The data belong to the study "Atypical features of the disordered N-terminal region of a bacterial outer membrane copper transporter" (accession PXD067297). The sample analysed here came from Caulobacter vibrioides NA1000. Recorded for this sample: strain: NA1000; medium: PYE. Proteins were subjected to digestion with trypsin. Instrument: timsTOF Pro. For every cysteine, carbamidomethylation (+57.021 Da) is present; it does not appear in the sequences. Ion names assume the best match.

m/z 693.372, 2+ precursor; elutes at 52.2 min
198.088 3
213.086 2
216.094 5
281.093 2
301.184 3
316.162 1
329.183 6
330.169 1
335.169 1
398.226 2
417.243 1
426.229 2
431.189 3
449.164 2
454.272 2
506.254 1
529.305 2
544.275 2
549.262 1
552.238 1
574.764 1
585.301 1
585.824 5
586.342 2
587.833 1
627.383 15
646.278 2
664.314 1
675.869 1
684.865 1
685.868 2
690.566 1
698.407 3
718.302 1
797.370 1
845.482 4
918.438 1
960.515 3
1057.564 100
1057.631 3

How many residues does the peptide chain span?
Residues: 13.

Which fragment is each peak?
417.243 → y3 +LER
627.383 → y5 +PL
698.407 → y6 +A
845.482 → y7 +F
960.515 → y8 +D
1057.564 → y9 +P
585.824 → y10(2+) +L
216.094 → b3 +GSA
329.183 → b4 +L
426.229 → b5 +P
198.088 → b3-H2O
301.184 → a4
684.865 → prec-NH3(2+)
213.086 → PD internal
316.162 → FAP internal
431.189 → PDFA internal

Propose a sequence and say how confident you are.
* GSALPDFAPLLER (prob. 99%)

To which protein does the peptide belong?
M61 glycyl aminopeptidase (CCNA_02622, A0A0H3CCL1), residues 474 to 486.